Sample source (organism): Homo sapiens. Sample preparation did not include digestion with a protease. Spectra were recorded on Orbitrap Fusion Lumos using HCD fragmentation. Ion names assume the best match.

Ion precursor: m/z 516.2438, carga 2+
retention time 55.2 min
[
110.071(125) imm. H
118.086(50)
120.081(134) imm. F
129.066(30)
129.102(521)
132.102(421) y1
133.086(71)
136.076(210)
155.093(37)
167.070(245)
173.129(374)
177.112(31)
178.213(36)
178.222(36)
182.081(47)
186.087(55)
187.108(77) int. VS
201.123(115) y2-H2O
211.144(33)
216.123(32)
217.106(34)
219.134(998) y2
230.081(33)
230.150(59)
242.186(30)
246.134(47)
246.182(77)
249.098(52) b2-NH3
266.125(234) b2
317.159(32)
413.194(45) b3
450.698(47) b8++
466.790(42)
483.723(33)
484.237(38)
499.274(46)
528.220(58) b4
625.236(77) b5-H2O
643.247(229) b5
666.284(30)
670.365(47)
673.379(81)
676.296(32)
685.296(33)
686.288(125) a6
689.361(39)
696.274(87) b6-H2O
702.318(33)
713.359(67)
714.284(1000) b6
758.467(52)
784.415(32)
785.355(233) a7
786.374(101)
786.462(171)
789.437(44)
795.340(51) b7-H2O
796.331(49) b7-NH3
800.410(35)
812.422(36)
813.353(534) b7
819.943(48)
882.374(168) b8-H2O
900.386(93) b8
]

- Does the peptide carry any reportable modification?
  None.

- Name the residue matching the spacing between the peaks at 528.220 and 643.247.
  gap=115.027; residue=aspartate (D); residue mass=115.027

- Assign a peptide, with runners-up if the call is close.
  {"HQFDDAVSI": "high, 99%"}

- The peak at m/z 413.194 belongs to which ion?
  m/z 413.194, ion b3, the first 3 residues (HQF), charge 1+.

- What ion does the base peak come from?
  That's b6 at m/z 714.284, in other words the first 6 residues (HQFDDA), charge 1+.

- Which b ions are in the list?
  b2, b3, b4, b5, b6, b7 and b8.

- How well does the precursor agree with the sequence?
  We calculate m/z 516.2433, so the error is +1.0 ppm.